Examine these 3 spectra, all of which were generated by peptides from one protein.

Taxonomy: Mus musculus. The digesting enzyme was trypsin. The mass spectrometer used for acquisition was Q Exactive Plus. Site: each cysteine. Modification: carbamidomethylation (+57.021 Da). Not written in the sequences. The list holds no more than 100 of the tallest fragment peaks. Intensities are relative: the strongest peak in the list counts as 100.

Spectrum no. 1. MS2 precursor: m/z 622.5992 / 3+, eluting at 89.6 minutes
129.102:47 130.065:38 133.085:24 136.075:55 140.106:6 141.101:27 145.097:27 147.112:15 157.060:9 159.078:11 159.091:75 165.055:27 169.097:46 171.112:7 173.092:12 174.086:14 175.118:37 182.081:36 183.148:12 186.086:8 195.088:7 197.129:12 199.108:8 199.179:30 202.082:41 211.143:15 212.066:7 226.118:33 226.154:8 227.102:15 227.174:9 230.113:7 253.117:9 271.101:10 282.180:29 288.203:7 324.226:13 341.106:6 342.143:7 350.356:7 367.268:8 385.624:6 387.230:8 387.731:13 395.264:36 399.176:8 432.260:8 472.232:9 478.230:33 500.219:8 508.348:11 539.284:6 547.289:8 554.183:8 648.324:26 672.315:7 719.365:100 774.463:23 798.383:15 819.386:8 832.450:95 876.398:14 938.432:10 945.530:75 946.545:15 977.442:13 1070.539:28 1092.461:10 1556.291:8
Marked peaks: 182.081: y1 +Y, 253.117: y2 +A, 478.230: y4 +PQ, 672.315: y6 +GH, 819.386: y7 +F, 876.398: y8 +G, 977.442: y9 +T, 1092.461: y10 +D, 202.082: b2 +NS, 271.101: b3-H2O, 342.143: b4-H2O, 174.086: a2, 399.176: internal GFGH, 136.075: imm Y, 159.091: imm W
Leading candidate: NSSANNWDTGFGHPQAY
ID confidence: near certain, 99%

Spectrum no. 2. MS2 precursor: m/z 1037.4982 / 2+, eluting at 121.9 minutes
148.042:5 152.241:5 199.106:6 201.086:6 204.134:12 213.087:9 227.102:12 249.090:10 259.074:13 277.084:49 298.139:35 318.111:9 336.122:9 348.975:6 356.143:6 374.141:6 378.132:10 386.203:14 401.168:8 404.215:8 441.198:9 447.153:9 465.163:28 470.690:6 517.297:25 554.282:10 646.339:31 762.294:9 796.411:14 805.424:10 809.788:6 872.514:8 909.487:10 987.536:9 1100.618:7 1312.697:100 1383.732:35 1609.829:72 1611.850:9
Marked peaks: 404.215: y3 +EQK, 517.297: y4 +I, 646.339: y5 +E, 872.514: y7 +LI, 987.536: y8 +D, 1100.618: y9 +L, 1312.697: y11 +PD, 1383.732: y12 +A, 1609.829: y14 +PE, 805.424: y14++, 336.122: b3 +STM[Oxidation], 465.163: b4 +E, 762.294: b7 +PEA, 386.203: y3-H2O, 796.411: y14-H2O++, 318.111: b3-H2O, 401.168: b4-CH4SO, 447.153: b4-H2O, 199.106: internal EP-CO, 201.086: internal EA, 213.087: internal PD, 227.102: internal EP, 249.090: internal TM[Oxidation], 259.074: internal M[Oxidation]E-H2O, 277.084: internal M[Oxidation]E, 298.139: internal PEA, 356.143: internal EPE, 378.132: internal TM[Oxidation]E, 441.198: internal PDLD, 554.282: internal PDLDL
Leading candidate: STM[Oxidation]EPEAPDLDLIEIEQK
ID confidence: near certain, 99%

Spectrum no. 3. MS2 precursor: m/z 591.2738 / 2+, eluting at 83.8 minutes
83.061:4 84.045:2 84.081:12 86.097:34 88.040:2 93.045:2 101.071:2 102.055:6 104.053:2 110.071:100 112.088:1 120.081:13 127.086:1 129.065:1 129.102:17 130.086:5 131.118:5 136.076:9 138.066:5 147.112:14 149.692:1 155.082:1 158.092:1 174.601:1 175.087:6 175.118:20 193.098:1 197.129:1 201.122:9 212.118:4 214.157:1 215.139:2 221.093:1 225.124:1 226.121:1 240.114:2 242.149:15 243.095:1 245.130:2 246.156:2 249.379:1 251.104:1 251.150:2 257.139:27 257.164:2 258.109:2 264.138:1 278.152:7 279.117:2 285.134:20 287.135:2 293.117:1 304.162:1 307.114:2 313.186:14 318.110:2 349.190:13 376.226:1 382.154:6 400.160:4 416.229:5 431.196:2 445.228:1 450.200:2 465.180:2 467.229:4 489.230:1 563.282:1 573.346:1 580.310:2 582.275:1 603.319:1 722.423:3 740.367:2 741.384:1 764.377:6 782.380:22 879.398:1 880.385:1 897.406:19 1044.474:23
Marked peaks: 175.118: y1 +R, 304.162: y2 +E, 580.310: y4 +LY, 782.380: y5 +W[Oxidation], 897.406: y6 +D, 1044.474: y7 +F, 285.134: b2 +HF, 400.160: b3 +D, 158.092: y1-NH3, 287.135: y2-NH3, 450.200: y3-NH3, 563.282: y4-NH3, 764.377: y5-H2O, 879.398: y6-H2O, 880.385: y6-NH3, 382.154: b3-H2O, 257.139: a2, 318.110: internal DW[Oxidation], 84.045: imm E-H2O, 86.097: imm L/I, 88.040: imm D, 102.055: imm E, 110.071: imm H, 112.088: imm R-NH3, 120.081: imm F, 136.076: imm Y
Leading candidate: HFDW[Oxidation]LYER
ID confidence: very likely, 90%

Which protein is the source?
Sorting nexin-9 (Snx9, Q91VH2).

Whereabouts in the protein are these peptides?
NSSANNWDTGFGHPQAY (137-153), HFDWLYER (289-296), STMEPEAPDLDLIEIEQK (381-398).

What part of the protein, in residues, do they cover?
Of the 595 residues in the protein, the peptides cover 43, or 7%.